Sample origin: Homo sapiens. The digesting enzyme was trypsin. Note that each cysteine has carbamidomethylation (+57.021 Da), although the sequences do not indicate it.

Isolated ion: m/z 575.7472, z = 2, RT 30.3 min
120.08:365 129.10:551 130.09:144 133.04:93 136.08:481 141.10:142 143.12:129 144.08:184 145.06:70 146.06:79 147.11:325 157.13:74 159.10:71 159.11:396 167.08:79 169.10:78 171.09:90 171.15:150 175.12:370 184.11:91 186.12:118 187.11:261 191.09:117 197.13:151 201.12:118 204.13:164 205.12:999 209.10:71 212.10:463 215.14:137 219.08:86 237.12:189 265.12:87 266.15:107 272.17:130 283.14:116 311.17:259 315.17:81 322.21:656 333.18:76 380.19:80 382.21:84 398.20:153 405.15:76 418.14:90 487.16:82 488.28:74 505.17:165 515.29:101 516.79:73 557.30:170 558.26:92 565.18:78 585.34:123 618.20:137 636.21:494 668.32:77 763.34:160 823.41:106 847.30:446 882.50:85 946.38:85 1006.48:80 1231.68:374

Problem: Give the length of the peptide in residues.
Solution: Peptide length = 11 residues.

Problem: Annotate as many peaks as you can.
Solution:
205.12 y2
636.21 b6
847.30 b8
187.11 y2-H2O
311.17 PNV internal
398.20 PNVS internal
618.20 b6-H2O
191.09 a2
283.14 APN internal
515.29 y5
133.04 C(cam) immonium
418.14 GECA internal
219.08 b2
946.38 b9
382.21 APNV internal
565.18 b5
405.15 b4

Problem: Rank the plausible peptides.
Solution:
1) MSGECAPNVSV (prob. 99%)

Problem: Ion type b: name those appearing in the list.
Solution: b2, b4, b5, b6, b8 and b9.